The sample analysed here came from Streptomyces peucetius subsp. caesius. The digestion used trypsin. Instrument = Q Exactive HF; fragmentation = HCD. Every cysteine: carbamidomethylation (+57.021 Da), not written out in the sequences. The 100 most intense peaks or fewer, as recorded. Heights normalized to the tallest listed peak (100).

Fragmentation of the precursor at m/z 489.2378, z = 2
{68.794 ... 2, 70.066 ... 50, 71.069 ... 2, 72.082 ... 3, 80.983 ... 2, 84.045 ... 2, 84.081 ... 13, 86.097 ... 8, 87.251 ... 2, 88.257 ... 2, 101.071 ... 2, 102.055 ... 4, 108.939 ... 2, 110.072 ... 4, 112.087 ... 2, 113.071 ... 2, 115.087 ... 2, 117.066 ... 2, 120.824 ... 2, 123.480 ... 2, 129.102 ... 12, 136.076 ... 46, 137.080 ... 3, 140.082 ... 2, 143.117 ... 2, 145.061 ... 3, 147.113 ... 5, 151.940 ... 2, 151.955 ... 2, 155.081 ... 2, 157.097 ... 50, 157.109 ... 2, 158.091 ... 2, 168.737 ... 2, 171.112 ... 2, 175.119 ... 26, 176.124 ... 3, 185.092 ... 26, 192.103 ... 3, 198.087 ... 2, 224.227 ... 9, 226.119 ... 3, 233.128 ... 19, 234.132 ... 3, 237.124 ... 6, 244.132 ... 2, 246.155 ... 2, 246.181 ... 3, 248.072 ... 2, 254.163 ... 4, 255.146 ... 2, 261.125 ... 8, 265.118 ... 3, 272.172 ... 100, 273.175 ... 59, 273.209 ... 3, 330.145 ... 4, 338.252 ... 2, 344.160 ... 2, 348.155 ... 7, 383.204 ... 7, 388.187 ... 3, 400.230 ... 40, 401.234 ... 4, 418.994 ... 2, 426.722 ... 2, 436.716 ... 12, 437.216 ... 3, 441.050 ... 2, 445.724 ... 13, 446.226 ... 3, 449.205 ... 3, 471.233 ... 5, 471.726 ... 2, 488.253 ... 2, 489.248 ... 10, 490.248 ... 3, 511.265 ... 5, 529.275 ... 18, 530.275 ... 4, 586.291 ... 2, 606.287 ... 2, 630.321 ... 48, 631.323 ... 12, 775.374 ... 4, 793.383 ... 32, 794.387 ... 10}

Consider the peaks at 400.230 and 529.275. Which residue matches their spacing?
The spacing comes out at 129.045. That corresponds to glutamate (E), residue mass 129.043.

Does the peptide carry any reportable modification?
No, there is none to report.

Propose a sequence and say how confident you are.
1. SPYTEPQR (98%)

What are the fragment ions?
70.066 is P immonium, 71.069 is P immonium iso1, 84.045 is E-H2O immonium, 101.071 is Q immonium, 102.055 is E immonium, 112.087 is R-NH3 immonium, 136.076 is Y immonium, 137.080 is Y immonium iso1, 157.097 is a2, 157.109 is y1-H2O, 158.091 is y1-NH3, 175.119 is y1, 176.124 is y1 iso1, 185.092 is b2, 226.119 is int PQ, 233.128 is int PY-CO, 234.132 is int PY-CO iso1, 237.124 is int YT-CO, 261.125 is int PY, 265.118 is int YT, 330.145 is b3-H2O, 348.155 is b3, 383.204 is y3-NH3, 388.187 is y6-H2O++, 400.230 is y3, 401.234 is y3 iso1, 436.716 is y7-H2O++, 437.216 is y7-H2O++ iso1, 445.724 is y7++, 446.226 is y7++ iso1, 449.205 is b4, 511.265 is y4-H2O, 529.275 is y4, 530.275 is y4 iso1, 630.321 is y5, 631.323 is y5 iso1, 775.374 is y6-H2O, 793.383 is y6, 794.387 is y6 iso1